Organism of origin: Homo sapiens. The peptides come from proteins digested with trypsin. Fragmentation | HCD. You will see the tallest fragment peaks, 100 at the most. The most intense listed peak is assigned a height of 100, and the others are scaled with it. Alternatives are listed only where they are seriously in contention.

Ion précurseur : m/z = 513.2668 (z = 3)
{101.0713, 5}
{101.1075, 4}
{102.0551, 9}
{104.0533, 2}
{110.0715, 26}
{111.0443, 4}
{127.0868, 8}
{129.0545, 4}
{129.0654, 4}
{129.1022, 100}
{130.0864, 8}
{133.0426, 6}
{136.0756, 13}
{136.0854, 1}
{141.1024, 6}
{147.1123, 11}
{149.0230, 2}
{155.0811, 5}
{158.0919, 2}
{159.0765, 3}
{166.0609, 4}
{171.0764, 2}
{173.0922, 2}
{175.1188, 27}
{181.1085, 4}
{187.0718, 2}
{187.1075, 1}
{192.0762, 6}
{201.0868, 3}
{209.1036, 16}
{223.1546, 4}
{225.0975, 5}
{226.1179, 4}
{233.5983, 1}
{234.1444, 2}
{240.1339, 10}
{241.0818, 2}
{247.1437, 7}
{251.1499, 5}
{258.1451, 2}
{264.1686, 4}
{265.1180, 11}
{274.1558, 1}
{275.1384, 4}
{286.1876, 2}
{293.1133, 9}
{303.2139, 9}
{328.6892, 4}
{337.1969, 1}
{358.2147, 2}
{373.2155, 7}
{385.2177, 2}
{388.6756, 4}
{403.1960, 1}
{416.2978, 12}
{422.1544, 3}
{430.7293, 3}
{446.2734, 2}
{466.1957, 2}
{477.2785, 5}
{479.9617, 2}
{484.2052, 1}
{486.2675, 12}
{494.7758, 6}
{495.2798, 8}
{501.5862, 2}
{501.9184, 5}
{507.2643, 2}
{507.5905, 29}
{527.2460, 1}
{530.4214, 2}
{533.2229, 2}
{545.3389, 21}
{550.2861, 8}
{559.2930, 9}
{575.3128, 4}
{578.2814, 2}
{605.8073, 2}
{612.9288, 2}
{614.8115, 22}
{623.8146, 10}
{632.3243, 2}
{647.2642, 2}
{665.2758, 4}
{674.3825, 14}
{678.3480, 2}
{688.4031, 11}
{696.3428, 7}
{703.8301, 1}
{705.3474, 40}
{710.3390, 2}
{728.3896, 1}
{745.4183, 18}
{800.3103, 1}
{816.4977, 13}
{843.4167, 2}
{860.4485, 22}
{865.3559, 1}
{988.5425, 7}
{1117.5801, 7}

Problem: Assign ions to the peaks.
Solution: a1 at 101.1075; immonium E at 102.0551; immonium Y at 136.0756; y1-NH3 at 158.0919; int. DA-CO at 159.0765; int. AE-CO at 173.0922; y1 at 175.1188; int. DA at 187.0718; int. AE at 201.0868; int. EK-H2O at 240.1339; int. EK at 258.1451; a2 at 264.1686; int. YE-CO at 265.1180; b2-H2O at 274.1558; b2-NH3 at 275.1384; y2-NH3 at 286.1876; int. YE at 293.1133; y2 at 303.2139; y5-H2O 2+ at 328.6892; y6 2+ at 373.2155; b6-NH3 2+ at 388.6756; b3-H2O at 403.1960; y3 at 416.2978; int. YEE at 422.1544; y7 2+ at 430.7293; y8-NH3 2+ at 486.2675; y8 2+ at 494.7758; parent-H2O 3+ at 507.2643; parent-NH3 3+ at 507.5905; b4-NH3 at 533.2229; y4 at 545.3389; y9-H2O 2+ at 550.2861; y9 2+ at 559.2930; y10-H2O 2+ at 614.8115; y10 2+ at 623.8146; y5 at 674.3825; b5 at 678.3480; y11-H2O 2+ at 696.3428; y11 2+ at 705.3474; y6-NH3 at 728.3896; y6 at 745.4183; y7-NH3 at 843.4167; y7 at 860.4485; y8 at 988.5425; y9 at 1117.5801

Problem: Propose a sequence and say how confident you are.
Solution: KYEEKDAEEIKR [0.99]

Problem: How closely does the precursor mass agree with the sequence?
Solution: The calculated m/z is 513.2667, so the error is +0.1 ppm.